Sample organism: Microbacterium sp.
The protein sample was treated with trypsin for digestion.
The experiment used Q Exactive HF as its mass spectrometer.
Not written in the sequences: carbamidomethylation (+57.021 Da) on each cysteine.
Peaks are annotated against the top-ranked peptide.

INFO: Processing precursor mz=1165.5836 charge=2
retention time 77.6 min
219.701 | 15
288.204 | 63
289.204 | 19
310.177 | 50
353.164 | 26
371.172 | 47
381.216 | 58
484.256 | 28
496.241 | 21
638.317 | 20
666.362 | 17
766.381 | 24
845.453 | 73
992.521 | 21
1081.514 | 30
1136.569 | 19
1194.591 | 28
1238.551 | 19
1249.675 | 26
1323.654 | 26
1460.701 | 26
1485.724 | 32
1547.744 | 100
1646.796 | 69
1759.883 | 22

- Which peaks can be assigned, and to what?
  1547.744,y14
1646.796,y15
381.216,y3
310.177,y2
371.172,PSW internal
1081.514,y10
484.256,PSWI internal
1194.591,y11
353.164,PSW-H2O internal
1323.654,y12
1460.701,y13
1249.675,b11
766.381,y7
1759.883,y16
496.241,y4
638.317,y6
1136.569,b10
666.362,b6-H2O

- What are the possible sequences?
  VTPSWIVSHEISLDQAADAYK
Confidence: almost certain, 99%

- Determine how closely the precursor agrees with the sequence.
  Theoretical m/z = 1165.5868, thus error = -2.7 ppm.

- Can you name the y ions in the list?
  y2, y3, y4, y6, y7, y10, y11, y12, y13, y14, y15 and y16.

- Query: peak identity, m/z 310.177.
  m/z 310.177 is identified as y2, representing the last 2 residues (YK), charge 1+.

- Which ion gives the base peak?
  The peak at m/z 1547.744 is assigned to y14, which represents the last 14 residues (SHEISLDQAADAYK), charge 1+.